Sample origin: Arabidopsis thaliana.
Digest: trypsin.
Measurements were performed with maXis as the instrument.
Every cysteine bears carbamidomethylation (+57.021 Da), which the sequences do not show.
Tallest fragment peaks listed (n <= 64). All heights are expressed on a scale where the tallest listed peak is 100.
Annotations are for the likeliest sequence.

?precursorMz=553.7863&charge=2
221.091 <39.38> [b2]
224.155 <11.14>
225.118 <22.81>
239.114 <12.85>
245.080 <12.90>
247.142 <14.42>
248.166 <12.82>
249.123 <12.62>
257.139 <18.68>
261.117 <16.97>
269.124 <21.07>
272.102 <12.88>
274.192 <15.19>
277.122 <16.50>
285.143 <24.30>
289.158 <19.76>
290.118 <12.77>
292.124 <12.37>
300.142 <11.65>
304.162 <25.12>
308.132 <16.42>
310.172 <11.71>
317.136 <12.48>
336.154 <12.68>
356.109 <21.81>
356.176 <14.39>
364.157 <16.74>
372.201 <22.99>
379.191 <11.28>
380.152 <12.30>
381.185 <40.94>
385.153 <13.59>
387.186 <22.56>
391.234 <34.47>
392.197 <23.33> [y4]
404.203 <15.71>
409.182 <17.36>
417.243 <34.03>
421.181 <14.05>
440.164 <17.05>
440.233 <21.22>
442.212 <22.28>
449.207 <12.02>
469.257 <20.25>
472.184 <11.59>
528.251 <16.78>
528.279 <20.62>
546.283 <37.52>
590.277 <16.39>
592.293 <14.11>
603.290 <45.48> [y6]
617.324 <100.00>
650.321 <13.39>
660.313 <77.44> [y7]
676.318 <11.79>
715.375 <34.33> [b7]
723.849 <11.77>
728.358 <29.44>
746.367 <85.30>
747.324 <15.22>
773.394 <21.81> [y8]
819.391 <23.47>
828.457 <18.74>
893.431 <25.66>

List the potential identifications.
YGLIGPNGMGK (99%)

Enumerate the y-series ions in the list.
y4, y6, y7 and y8.